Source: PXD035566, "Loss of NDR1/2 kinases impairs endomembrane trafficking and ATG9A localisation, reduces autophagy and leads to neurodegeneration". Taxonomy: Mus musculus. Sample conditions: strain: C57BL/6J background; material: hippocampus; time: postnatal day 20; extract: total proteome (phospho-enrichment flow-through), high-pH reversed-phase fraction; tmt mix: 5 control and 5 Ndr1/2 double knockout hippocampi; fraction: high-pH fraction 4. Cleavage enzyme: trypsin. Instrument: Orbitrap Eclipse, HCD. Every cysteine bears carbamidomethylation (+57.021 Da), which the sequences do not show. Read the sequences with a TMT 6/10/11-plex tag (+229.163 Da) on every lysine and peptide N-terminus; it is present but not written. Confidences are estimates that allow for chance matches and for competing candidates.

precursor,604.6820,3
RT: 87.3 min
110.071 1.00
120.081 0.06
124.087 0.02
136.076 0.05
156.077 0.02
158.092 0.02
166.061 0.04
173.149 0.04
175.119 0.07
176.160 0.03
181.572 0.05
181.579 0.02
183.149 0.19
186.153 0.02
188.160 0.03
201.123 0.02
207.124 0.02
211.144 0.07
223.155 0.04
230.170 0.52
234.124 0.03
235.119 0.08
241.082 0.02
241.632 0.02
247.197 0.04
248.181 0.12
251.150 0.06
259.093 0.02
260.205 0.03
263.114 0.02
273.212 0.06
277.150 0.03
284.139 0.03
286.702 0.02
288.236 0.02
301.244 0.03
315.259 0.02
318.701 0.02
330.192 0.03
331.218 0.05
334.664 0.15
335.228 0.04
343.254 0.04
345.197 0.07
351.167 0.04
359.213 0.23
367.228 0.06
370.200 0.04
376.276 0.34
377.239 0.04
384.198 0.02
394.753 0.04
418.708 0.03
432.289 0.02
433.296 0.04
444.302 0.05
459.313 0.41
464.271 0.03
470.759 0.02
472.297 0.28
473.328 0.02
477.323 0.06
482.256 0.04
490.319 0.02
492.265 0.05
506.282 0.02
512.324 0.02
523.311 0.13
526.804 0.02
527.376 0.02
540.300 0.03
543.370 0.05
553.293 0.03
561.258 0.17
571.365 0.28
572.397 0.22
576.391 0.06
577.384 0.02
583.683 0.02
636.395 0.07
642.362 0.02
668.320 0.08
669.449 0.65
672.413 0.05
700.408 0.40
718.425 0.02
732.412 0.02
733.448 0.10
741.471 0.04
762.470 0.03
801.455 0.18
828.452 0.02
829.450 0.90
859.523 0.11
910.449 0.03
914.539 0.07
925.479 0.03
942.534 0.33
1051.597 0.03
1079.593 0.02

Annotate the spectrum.
| m/z | ion |
|---|---|
| 376.276 | y1 |
| 523.311 | y2 |
| 636.395 | y3 |
| 318.701 | y3++ |
| 733.448 | y4 |
| 367.228 | y4++ |
| 359.213 | b1 |
| 472.297 | b2 |
| 571.365 | b3 |
| 700.408 | b4 |
| 829.450 | b5 |
| 942.534 | b6 |
| 1079.593 | b7 |
| 540.300 | b7++ |
| 459.313 | y2-CH4SO |
| 506.282 | y2-NH3 |
| 572.397 | y3-CH4SO |
| 286.702 | y3-CH4SO++ |
| 669.449 | y4-CH4SO |
| 335.228 | y4-CH4SO++ |
| 331.218 | a1 |
| 444.302 | a2 |
| 543.370 | a3 |
| 672.413 | a4 |
| 801.455 | a5 |
| 914.539 | a6 |
| 1051.597 | a7 |
| 183.149 | internal-PL-CO |
| 207.124 | internal-HP-CO |
| 211.144 | internal-PL |
| 223.155 | internal-LH-CO |
| 235.119 | internal-HP |
| 241.082 | internal-EE-H2O |
| 251.150 | internal-LH |
| 259.093 | internal-EE |
| 110.071 | H immonium |
| 230.170 | intact tag |

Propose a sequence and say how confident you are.
1. ELVEELHPLM[+15.9949]K: 0.99

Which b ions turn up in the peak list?
b1, b2, b3, b4, b5, b6 and b7.

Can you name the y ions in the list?
y1, y2, y3 and y4.